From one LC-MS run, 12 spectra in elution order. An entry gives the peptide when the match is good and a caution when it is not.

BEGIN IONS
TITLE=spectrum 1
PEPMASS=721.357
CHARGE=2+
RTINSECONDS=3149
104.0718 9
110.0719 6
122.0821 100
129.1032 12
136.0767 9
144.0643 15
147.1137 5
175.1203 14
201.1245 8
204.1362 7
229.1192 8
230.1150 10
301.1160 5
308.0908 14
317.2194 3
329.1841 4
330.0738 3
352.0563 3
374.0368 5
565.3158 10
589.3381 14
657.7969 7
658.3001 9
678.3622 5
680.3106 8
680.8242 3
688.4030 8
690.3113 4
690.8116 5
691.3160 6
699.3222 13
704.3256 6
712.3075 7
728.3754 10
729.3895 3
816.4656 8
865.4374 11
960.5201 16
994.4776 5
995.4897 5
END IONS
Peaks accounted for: 147.1137 -> y1, 204.1362 -> y2, 317.2194 -> y3, 589.3381 -> y7, 688.4030 -> y8, 816.4656 -> y10, 960.5201 -> y12, 129.1032 -> y1-H2O, 301.1160 -> b4-H2O, 136.0767 -> imm. Y
Assignment: GSSSYGSGAVGGASLGK (confidence 90%)

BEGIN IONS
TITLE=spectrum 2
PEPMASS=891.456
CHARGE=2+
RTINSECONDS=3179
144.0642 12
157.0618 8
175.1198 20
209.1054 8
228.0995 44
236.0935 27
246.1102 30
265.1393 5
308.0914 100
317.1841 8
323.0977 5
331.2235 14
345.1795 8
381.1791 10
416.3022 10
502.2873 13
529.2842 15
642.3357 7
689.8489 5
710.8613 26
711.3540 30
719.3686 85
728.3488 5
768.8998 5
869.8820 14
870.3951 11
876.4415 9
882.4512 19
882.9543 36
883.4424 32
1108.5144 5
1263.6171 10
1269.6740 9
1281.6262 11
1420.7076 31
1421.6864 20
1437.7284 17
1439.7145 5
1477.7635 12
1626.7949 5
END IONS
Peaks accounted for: 175.1198 -> y1, 331.2235 -> y2, 502.2873 -> y4, 529.2842 -> y10++, 642.3357 -> y12++, 1437.7284 -> y14, 719.3686 -> y14++, 768.8998 -> y15++, 246.1102 -> b3, 345.1795 -> b4, 728.3488 -> y6-NH3, 1420.7076 -> y14-NH3, 710.8613 -> y14-NH3++, 157.0618 -> b2-H2O, 228.0995 -> b3-H2O, 317.1841 -> a4, 882.4512 -> precursor-H2O++, 381.1791 -> internal-PGPE, 882.9543 -> precursor-H2O++ isotope
Assignment: SSAVPGPEAAVANEGNRR (confidence 90%)

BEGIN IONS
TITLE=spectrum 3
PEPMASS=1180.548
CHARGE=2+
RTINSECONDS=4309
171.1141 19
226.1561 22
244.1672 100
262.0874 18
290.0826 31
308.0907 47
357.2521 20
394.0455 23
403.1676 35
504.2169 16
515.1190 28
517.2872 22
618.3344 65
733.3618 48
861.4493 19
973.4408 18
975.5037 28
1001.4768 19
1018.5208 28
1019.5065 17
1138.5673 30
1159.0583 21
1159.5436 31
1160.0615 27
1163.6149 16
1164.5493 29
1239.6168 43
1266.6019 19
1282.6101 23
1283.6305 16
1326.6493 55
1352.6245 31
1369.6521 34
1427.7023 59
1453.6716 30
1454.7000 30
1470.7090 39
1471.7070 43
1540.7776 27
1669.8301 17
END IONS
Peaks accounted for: none made
Assignment: no peptide assigned

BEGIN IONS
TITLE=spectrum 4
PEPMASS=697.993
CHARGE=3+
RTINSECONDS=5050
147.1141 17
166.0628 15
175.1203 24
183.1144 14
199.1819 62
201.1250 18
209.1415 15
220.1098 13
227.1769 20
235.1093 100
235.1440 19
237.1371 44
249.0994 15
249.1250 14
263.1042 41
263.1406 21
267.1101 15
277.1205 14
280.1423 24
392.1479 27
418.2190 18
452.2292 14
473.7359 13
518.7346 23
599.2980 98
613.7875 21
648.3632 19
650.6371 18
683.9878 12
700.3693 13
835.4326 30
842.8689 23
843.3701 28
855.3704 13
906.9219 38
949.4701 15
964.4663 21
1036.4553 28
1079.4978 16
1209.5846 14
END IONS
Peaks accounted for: 175.1203 -> y1, 452.2292 -> y3, 599.2980 -> y4, 835.4326 -> y6, 418.2190 -> y6++, 964.4663 -> y7, 1079.4978 -> y8, 613.7875 -> y9++, 842.8689 -> y13++, 237.1371 -> b2, 473.7359 -> y7-H2O++, 209.1415 -> a2, 392.1479 -> internal-EDF, 843.3701 -> y13++ isotope
Assignment: VHK[+43.0058]DVEDFDEHVFNYR (confidence 45%); alternatively [+43.0058]-VHKDVEDFDEHVFNYR (confidence 35%)
These differ only in where the modification sits.

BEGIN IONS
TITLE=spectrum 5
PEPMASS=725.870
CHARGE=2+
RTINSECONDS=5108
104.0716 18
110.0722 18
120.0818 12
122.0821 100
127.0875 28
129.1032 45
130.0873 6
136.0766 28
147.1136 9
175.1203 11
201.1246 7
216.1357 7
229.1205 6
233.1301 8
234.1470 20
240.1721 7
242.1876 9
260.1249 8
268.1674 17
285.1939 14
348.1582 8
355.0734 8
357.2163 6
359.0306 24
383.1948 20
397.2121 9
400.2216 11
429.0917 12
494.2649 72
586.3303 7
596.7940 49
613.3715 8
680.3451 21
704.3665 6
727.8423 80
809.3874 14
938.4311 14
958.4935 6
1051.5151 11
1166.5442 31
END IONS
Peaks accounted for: 147.1136 -> y1, 234.1470 -> y2, 397.2121 -> y3, 494.2649 -> y4, 680.3451 -> y5, 809.3874 -> y6, 938.4311 -> y7, 1051.5151 -> y8, 1166.5442 -> y9, 285.1939 -> b2, 400.2216 -> b3, 129.1032 -> y1-H2O, 130.0873 -> y1-NH3, 216.1357 -> y2-H2O, 268.1674 -> b2-NH3, 383.1948 -> b3-NH3, 348.1582 -> internal-PYS, 136.0766 -> imm. Y
Assignment: LK[+43.0058]DLEEWPYSK (confidence 70%); alternatively [+43.0058]-LKDLEEWPYSK (confidence 20%)
These differ only in where the modification sits.

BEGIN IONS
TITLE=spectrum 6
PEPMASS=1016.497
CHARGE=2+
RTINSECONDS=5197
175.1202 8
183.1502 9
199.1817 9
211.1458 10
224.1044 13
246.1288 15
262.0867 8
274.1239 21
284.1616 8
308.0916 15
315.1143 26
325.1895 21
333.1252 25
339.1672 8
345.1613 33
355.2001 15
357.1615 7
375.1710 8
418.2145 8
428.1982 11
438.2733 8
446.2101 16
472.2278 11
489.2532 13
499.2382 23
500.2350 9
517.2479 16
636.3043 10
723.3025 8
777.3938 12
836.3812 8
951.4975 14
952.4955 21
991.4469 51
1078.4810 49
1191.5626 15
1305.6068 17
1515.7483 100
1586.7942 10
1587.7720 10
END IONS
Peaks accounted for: 636.3043 -> y6, 991.4469 -> y9, 1078.4810 -> y10, 1191.5626 -> y11, 1305.6068 -> y12, 1515.7483 -> y14, 1586.7942 -> y15, 333.1252 -> b3, 446.2101 -> b4, 517.2479 -> b5, 315.1143 -> b3-H2O, 428.1982 -> b4-H2O, 499.2382 -> b5-H2O, 418.2145 -> a4, 489.2532 -> a5, 183.1502 -> internal-PL-CO, 211.1458 -> internal-PL, 246.1288 -> internal-C[+57.0215]L-CO, 262.0867 -> internal-TC[+57.0215], 274.1239 -> internal-C[+57.0215]L, 325.1895 -> internal-PLN, 345.1613 -> internal-C[+57.0215]LA, 357.1615 -> internal-TC[+57.0215]L-H2O, 375.1710 -> internal-TC[+57.0215]L, 438.2733 -> internal-PLNL
Assignment: ATC[+57.0215]LAPLNLSPEESAAMEK (confidence 40%)

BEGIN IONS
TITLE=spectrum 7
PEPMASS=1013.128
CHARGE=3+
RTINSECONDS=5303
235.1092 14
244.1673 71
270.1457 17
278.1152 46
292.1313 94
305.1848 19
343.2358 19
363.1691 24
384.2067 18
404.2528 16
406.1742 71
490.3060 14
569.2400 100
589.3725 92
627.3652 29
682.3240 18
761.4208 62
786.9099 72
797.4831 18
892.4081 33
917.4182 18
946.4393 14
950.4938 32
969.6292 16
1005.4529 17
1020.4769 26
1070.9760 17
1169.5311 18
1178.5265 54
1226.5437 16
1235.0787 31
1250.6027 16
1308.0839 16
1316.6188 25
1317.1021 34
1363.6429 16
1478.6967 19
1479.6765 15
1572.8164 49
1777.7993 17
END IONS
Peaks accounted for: 244.1673 -> y2, 343.2358 -> y3, 490.3060 -> y4, 627.3652 -> y5, 797.4831 -> y7, 1363.6429 -> y11, 682.3240 -> y11++, 1478.6967 -> y12, 1777.7993 -> y15, 917.4182 -> y25+++, 270.1457 -> b3-H2O
Assignment: VTSPSGSSEDAEIADLDDC[+57.0215]QYAVHFVPK (confidence 90%)

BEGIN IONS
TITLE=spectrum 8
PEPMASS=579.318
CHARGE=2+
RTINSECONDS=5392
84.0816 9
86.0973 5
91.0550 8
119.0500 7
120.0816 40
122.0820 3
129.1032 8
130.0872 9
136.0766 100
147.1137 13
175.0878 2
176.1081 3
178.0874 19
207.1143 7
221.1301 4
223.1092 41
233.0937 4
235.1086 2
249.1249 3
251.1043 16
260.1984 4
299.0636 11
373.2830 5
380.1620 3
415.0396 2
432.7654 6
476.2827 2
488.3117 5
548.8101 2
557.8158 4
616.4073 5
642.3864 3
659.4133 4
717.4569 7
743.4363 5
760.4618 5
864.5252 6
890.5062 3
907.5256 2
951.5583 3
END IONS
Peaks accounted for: none made
Assignment: unassigned

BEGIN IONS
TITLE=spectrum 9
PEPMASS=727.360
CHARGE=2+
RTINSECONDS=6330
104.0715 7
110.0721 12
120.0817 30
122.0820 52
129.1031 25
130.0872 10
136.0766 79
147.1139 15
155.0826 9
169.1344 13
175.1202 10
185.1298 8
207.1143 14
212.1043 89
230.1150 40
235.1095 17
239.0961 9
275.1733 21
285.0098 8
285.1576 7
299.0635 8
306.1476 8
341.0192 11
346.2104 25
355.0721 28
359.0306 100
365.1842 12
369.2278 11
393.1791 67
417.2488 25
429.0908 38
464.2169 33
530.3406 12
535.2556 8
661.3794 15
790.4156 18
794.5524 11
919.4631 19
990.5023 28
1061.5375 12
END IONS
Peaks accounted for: 147.1139 -> y1, 275.1733 -> y3, 346.2104 -> y4, 417.2488 -> y5, 661.3794 -> y7, 790.4156 -> y8, 919.4631 -> y9, 990.5023 -> y10, 1061.5375 -> y11, 230.1150 -> b2, 393.1791 -> b3, 464.2169 -> b4, 535.2556 -> b5, 129.1031 -> y1-H2O, 130.0872 -> y1-NH3, 212.1043 -> b2-H2O, 365.1842 -> a3, 185.1298 -> internal-LA, 207.1143 -> internal-YA-CO, 235.1095 -> internal-YA, 306.1476 -> internal-YAA, 136.0766 -> imm. Y
Assignment: [+43.0058]-SVYAAEEMLAAGAK (confidence 90%)

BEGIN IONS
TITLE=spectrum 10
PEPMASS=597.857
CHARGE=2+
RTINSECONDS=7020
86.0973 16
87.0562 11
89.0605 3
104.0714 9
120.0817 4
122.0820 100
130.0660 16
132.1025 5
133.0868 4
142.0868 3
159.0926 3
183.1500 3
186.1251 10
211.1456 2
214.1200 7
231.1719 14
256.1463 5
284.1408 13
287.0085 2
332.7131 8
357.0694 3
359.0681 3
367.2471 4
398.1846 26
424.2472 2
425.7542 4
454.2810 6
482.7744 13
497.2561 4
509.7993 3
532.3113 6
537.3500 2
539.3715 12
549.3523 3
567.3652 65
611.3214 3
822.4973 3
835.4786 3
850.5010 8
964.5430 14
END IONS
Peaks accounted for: 132.1025 -> y1, 231.1719 -> y2, 367.2471 -> b3, 454.2810 -> b4, 567.3652 -> b5, 332.7131 -> b6++, 850.5010 -> b7, 425.7542 -> b7++, 964.5430 -> b8, 482.7744 -> b8++, 532.3113 -> b9++, 611.3214 -> y5-NH3, 549.3523 -> b5-H2O, 539.3715 -> a5, 398.1846 -> internal-PWN, 497.2561 -> internal-PWNV, 86.0973 -> imm. L/I, 87.0562 -> imm. N, 159.0926 -> imm. W
Assignment: RPLSLPWNVL (confidence 99%)

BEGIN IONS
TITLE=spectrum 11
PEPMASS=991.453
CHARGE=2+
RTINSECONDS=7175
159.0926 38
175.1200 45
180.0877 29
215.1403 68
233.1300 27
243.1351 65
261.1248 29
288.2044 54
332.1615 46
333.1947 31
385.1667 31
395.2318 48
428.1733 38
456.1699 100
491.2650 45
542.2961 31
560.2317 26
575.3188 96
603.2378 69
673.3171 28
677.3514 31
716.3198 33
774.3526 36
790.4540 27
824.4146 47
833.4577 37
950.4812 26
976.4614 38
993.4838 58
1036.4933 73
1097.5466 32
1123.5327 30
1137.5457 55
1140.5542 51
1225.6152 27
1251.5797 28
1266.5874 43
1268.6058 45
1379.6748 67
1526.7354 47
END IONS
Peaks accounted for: 333.1947 -> y2, 491.2650 -> y4, 677.3514 -> y5, 824.4146 -> y6, 1036.4933 -> y8, 1137.5457 -> y9, 1266.5874 -> y10, 1379.6748 -> y11, 1526.7354 -> y12, 456.1699 -> b4, 603.2378 -> b5, 716.3198 -> b6, 428.1733 -> a4, 159.0926 -> imm. W
Assignment: [+43.0058]-MSGHFLETPDFWGTWK (confidence 80%)

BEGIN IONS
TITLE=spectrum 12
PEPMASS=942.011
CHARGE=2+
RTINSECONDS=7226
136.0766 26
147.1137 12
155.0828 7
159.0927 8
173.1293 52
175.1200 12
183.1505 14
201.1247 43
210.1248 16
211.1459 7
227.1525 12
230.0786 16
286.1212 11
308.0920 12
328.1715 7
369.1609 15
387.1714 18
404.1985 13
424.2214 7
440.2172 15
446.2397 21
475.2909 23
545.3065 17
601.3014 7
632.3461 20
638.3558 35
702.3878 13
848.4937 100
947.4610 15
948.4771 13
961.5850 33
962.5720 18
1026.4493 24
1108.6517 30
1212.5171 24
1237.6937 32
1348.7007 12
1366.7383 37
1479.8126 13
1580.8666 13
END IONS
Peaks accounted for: 147.1137 -> y1, 475.2909 -> y4, 638.3558 -> y5, 848.4937 -> y7, 961.5850 -> y8, 1108.6517 -> y9, 1237.6937 -> y10, 1366.7383 -> y11, 1479.8126 -> y12, 1580.8666 -> y13, 404.1985 -> b3, 286.1212 -> b2-NH3, 387.1714 -> b3-NH3, 183.1505 -> internal-LP-CO, 211.1459 -> internal-LP, 702.3878 -> internal-PIYSQI, 136.0766 -> imm. Y
Assignment: K[+43.0058]MTLEEFLPIYSQIK (confidence 80%); alternatively [+43.0058]-KMTLEEFLPIYSQIK (confidence 10%)
These differ only in where the modification sits.

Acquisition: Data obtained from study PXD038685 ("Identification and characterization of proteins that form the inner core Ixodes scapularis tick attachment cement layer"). The study's record names Ixodes scapularis and Oryctolagus cuniculus. The study identifies proteins forming the inner core layer of Ixodes scapularis attachment cement, aiming to find targets whose disruption would prevent tick feeding. Cement was isolated by laser-capture microdissection from cryosections of rabbit skin biopsies at sites where adult female ticks had been attached for 6 h or 24 h, and proteins were identified by LC-MS/MS, with unfed tick mouthparts used for comparison. Conditions of this sample: extract: urea protein extract, trypsin digest. The proteins were cleaved with trypsin. Acquisition was done on Q Exactive HF.